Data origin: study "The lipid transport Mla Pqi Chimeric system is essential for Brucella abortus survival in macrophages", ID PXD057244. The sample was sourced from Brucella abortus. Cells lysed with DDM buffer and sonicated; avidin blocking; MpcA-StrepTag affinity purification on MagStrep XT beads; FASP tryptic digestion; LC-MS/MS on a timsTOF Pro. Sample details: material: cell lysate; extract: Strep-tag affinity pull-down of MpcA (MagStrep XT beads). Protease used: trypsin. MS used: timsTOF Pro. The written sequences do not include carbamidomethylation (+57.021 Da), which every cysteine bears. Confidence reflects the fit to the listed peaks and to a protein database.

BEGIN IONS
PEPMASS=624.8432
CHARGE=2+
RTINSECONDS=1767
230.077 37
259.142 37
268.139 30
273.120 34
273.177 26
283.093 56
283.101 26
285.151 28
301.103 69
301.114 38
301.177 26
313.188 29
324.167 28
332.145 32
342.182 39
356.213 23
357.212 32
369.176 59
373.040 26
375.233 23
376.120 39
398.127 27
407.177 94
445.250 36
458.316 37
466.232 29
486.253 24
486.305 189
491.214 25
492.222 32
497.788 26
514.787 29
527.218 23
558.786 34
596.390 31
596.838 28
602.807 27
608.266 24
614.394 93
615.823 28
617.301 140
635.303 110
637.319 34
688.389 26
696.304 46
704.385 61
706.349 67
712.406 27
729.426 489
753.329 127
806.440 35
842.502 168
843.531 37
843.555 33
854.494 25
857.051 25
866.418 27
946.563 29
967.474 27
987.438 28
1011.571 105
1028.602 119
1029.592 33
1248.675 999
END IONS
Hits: {"GYWIDKPLTR": 0.99}
Formula: C59H89N15O15; Theoretical neutral mass: 1247.6663 Da; Mass error: +4.5 ppm; Intensity explained: 55%; Backbone bonds with an ion: 5 of 9; From protein: EntE, 2,3-dihydroxybenzoate-AMP ligase (entE, Q57A67); Position in protein: 20-29; Organism: Brucella abortus; Observed mass: 1247.672 Da; Residues whose order the peaks leave open: G1-Y2, P7-R10
Peak annotations: 259.142 -> y2-NH3, 356.213 -> y6-H2O 2+, 357.212 -> int IDK, 407.177 -> b3, 486.305 -> y4, 596.390 -> y5-H2O, 614.394 -> y5, 615.823 -> p-H2O 2+, 712.406 -> y6-NH3, 729.426 -> y6, 842.502 -> y7, 1011.571 -> y8-NH3, 1028.602 -> y8, 1248.675 -> p